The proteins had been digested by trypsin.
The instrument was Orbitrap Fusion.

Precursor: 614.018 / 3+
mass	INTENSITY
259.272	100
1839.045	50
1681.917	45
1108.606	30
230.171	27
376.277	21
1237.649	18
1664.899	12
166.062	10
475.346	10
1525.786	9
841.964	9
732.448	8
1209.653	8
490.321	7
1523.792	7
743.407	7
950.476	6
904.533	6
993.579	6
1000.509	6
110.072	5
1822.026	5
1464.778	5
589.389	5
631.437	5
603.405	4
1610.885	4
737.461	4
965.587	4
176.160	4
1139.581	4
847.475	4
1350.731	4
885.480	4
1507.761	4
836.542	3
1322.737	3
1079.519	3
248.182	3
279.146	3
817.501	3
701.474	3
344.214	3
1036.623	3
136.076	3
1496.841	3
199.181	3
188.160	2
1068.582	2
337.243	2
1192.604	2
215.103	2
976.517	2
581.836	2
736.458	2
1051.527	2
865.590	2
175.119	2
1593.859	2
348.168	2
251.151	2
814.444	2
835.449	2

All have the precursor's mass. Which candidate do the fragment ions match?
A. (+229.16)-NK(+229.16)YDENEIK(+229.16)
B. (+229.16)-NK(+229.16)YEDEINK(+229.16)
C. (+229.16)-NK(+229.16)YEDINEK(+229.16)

B, namely (+229.16)-NK(+229.16)YEDEINK(+229.16). Matches (b and y ions) = 9 for A, 15 for B and 11 for C.

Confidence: 99%
Annotation: 376.277 [y1] | 490.321 [y2] | 603.405 [y3] | 732.448 [y4] | 847.475 [y5] | 976.517 [y6] | 1139.581 [y7] | 1496.841 [y8] | 344.214 [b1] | 701.474 [b2] | 993.579 [b4] | 1108.606 [b5] | 1237.649 [b6] | 1350.731 [b7] | 1464.778 [b8] | 836.542 [a3] | 965.587 [a4] | 1209.653 [a6] | 1322.737 [a7] | 136.076 [immonium Y] | 230.171 [whole tag]